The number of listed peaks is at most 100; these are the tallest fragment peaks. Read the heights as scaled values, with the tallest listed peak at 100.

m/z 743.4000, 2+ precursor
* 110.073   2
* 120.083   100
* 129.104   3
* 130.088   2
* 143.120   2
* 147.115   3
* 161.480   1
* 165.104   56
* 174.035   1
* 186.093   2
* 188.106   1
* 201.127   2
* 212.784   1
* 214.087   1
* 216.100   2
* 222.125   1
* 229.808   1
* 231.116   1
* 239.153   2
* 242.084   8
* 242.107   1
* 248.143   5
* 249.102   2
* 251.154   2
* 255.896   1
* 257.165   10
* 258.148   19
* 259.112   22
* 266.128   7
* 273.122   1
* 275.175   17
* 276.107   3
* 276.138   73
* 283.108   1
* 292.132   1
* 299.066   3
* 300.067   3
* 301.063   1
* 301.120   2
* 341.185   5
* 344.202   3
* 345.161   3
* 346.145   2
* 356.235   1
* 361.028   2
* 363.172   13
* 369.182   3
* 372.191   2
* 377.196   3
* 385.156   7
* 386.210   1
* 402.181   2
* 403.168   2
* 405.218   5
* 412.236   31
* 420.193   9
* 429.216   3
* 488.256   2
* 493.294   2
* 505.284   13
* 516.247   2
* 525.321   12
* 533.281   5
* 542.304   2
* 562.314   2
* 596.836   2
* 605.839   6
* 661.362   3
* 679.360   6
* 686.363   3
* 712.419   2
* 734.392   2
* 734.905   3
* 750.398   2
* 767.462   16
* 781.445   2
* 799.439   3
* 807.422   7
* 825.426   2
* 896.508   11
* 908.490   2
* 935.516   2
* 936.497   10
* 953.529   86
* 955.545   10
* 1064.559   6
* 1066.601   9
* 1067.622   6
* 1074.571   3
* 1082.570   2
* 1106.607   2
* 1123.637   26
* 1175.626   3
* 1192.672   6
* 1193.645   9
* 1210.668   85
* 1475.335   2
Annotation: 767.462 -> y6, 896.508 -> y7 +E, 953.529 -> y8 +G, 1066.601 -> y9 +I, 1123.637 -> y10 +G, 562.314 -> y10++, 1210.668 -> y11 +S, 605.839 -> y11++, 276.138 -> b2 +FQ, 363.172 -> b3 +S, 420.193 -> b4 +G, 533.281 -> b5 +I, 935.516 -> y8-H2O, 936.497 -> y8-NH3, 1106.607 -> y10-NH3, 1192.672 -> y11-H2O, 1193.645 -> y11-NH3, 596.836 -> y11-H2O++, 661.362 -> y12-NH3++, 259.112 -> b2-NH3, 345.161 -> b3-H2O, 346.145 -> b3-NH3, 402.181 -> b4-H2O, 403.168 -> b4-NH3, 516.247 -> b5-NH3, 248.143 -> a2, 734.392 -> precursor-H2O++, 734.905 -> precursor-NH3++, 110.073 -> H immonium, 120.083 -> F immonium
Possible sequences:
1. FQSGIGEKLHQ(+0.98)KL 0.80

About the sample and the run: Biological source: Homo sapiens. Fragment ions were generated by HCD.